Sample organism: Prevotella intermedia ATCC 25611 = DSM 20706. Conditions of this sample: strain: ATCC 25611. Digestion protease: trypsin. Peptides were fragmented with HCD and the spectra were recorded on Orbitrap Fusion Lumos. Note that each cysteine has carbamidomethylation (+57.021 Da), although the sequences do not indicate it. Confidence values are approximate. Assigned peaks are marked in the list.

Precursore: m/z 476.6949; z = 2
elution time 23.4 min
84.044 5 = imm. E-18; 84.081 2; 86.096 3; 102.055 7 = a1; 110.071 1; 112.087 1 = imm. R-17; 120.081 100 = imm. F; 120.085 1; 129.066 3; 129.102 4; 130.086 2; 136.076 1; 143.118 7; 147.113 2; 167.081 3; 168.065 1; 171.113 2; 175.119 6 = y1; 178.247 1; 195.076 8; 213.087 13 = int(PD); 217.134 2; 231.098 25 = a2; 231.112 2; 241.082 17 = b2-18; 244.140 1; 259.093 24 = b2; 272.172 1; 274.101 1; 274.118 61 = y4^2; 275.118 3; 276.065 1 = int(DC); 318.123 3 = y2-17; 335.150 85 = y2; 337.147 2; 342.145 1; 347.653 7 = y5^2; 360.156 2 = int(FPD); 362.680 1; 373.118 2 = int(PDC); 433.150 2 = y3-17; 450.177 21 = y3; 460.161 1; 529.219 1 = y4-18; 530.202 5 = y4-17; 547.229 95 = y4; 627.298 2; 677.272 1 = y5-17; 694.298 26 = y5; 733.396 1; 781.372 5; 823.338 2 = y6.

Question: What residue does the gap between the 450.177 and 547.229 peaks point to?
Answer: Between the peaks lies a gap of 97.052, matching proline (P), for which the residue mass is 97.053.

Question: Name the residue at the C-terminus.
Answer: R = arginine.

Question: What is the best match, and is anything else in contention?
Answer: EEFPDCR (99%)